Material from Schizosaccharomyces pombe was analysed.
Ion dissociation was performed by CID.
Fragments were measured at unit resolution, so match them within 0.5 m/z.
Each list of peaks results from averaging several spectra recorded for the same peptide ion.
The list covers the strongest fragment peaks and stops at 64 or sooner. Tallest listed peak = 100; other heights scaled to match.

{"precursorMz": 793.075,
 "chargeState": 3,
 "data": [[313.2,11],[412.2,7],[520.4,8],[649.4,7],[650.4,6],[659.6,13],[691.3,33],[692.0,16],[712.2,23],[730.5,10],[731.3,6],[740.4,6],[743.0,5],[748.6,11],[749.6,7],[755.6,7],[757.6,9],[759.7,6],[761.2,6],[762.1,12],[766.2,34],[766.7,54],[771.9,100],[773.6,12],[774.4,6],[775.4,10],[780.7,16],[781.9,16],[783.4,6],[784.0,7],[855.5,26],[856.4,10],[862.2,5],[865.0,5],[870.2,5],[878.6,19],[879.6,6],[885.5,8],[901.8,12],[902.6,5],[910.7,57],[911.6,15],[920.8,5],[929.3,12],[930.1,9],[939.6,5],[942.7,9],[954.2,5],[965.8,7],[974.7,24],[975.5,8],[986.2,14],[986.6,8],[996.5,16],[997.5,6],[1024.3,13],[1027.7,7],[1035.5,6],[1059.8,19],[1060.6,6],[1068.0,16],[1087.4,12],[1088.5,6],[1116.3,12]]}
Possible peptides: {"NESVKPIIDFM[+15.9949]SDHVELFIK": "secure, 99%"}
Molecular formula: C108H169N25O33S; Share of listed intensity explained: 38%; Bonds covered: 14 of 19; Taxon: Schizosaccharomyces pombe; Order not fixed by the main ion series: N1-E2, I7-D9, F10-M11, S12-D13
What each peak is:
ion	m/z
b3-H2O+	313.2
y4+	520.4
y5+	649.4
y11++	691.3
y18+++	712.2
y6-H2O+	730.5
y6+	748.6
y6+ 13C	749.6
y14++	862.2
b15++	865.0
y7+	885.5
y15++	910.7
b16++	929.3
y16++	974.7
b17++	986.2
b9+	996.5
b9+ 13C	997.5
y17++	1024.3
b18++	1059.8
y18++	1068.0
y9+	1087.4
y9+ 13C	1088.5
b19++	1116.3